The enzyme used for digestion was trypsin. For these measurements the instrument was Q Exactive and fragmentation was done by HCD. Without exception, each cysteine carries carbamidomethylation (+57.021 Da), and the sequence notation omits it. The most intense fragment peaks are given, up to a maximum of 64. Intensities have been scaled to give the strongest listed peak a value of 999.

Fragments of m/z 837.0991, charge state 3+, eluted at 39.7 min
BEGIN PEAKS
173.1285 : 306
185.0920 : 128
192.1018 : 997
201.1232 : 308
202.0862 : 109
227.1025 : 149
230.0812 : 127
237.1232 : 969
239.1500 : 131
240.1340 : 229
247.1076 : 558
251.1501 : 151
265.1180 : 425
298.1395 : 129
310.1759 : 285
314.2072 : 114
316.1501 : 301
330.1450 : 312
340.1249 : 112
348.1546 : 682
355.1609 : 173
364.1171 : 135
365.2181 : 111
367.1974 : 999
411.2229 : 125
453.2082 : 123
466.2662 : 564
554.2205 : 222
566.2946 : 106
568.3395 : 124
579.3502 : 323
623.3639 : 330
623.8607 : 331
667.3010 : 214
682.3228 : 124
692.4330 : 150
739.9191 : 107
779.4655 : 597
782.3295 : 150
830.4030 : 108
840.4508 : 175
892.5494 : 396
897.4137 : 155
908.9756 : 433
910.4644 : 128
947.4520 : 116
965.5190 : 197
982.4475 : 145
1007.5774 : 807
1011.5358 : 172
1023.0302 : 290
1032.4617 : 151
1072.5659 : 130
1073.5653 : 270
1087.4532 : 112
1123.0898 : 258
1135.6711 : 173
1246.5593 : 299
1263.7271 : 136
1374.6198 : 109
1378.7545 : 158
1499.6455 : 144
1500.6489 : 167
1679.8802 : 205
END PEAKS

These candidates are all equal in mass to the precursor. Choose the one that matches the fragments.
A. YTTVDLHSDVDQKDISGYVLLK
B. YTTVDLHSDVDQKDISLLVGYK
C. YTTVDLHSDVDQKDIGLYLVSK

Best fit: B

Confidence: near certain, 99%
Peaks accounted for: 367.20 y3, 237.12 a2, 1007.58 y9, 348.15 b3-H2O, 779.47 y7, 466.27 y4, 247.11 b2-H2O, 908.98 y16^2, 265.12 b2, 892.55 y8, 623.86 y11-NH3^2, 623.36 y11-H2O^2, 579.35 y5, 201.12 internal-TV, 173.13 internal-TV-CO, 316.15 internal-TVD, 1246.56 b11, 1023.03 y18^2, 310.18 y2, 1123.09 y20^2, 1679.88 y15, 965.52 y17^2, 840.45 y15^2, 1135.67 y10, 1378.75 y12, 251.15 internal-LH, 1032.46 b9, 692.43 y6, 1263.73 y11, 1072.57 y19^2, 298.14 internal-TVD-H2O, 568.34 y10^2, 453.21 internal-DLHS, 314.21 internal-ISL, 340.12 internal-HSD, 1374.62 b12, 830.40 b7
Further peaks fit a co-eluting peptide: AKDEADEQEAMATLNTKPEDGGFGSAMADAFK/4 at m/z 837.13, with 365.22 y3, 682.32 y6, 897.41 y9, 1087.45 b10, 1499.65 y15